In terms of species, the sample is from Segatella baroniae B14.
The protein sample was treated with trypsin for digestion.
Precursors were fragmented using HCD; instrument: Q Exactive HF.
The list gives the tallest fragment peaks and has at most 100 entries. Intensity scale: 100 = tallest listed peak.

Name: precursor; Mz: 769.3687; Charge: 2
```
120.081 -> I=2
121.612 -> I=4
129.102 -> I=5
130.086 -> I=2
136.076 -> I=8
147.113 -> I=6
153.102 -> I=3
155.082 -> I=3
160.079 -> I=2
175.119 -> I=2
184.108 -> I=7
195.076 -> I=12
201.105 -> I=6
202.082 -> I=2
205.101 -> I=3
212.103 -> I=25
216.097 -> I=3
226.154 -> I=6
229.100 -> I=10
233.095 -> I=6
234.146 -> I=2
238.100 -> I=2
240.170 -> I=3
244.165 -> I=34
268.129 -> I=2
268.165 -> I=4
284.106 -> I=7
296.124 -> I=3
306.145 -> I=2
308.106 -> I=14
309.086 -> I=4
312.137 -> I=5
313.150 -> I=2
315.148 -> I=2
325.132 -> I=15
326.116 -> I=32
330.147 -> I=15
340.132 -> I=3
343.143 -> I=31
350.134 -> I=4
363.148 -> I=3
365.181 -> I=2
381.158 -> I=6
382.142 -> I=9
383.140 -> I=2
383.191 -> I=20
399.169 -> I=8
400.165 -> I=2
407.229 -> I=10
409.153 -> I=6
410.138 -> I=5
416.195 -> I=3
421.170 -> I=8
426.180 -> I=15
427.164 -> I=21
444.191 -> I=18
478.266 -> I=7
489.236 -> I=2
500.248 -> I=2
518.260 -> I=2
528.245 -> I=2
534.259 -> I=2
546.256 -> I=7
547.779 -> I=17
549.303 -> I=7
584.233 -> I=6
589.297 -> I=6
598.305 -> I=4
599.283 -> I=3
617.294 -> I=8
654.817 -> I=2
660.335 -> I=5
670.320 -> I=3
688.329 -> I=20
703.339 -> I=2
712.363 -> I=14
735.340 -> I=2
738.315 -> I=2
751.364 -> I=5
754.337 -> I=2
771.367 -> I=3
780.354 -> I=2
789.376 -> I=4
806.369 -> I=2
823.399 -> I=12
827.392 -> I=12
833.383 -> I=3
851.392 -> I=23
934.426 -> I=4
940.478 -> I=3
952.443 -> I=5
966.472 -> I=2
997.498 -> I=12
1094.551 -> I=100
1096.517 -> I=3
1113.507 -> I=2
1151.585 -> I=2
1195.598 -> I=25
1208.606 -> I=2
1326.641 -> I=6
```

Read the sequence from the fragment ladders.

The precursor m/z of 769.3687 at charge 2+ translates to a neutral mass of 1536.723 Da.

y series | from C-terminus | start H2O + H+ (19.018):
y1 147.113: +128.095 = K
y2 244.165: +97.052 = P
y3 407.229: +163.064 = Y
y4 478.266: +71.037 = A
y5 549.303: +71.037 = A
y6 712.363: +163.060 = Y
y7 827.392: +115.029 = D
y8 940.478: +113.086 = L/I
y9 997.498: +57.020 = G
y10 1094.551: +97.053 = P
y11 1195.598: +101.047 = T
y12 1326.641: +131.043 = M
Step from the final y ion to the whole peptide (MH+): 211.09 = a gap (could be N + P, in either order)

b series | from N-terminus | start H+ (1.007):
b2 212.103: +211.096 = a gap (could be N + P, in either order)
b3 343.143: +131.040 = M
b4 444.191: +101.048 = T

These steps get as far as <gap 211.096>MTPGLDYAAYPK, leaving the gaps open. L stands for leucine or isoleucine, which have the same mass.

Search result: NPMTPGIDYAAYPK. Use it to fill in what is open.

NP weighs 211.096, for the gap of 211.096.
Peptide mass: 1536.728 Da (calculated).

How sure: 0.99
Explained peaks:
129.102 → y1-H2O
130.086 → y1-NH3
136.076 → Y immonium
147.113 → y1
155.082 → PG internal
184.108 → a2
195.076 → b2-NH3
201.105 → PM-CO internal
205.101 → MT-CO internal
212.103 → b2
226.154 → y2-H2O
229.100 → PM internal
233.095 → MT internal
244.165 → y2
268.165 → PGI internal
306.145 → YAA internal
312.137 → PMT-H2O internal
315.148 → a3
325.132 → b3-H2O
326.116 → b3-NH3
330.147 → PMT internal
343.143 → b3
350.134 → DYA internal
383.191 → PGID internal
407.229 → y3
416.195 → a4
421.170 → DYAA internal
426.180 → b4-H2O
427.164 → b4-NH3
444.191 → b4
478.266 → y4
546.256 → PGIDY internal
547.779 → y10++
549.303 → y5
589.297 → y11-H2O++
598.305 → y11++
617.294 → PGIDYA internal
654.817 → y12-H2O++
703.339 → y13-H2O++
712.363 → y6
827.392 → y7
940.478 → y8
997.498 → y9
1094.551 → y10
1113.507 → b11-H2O
1195.598 → y11
1326.641 → y12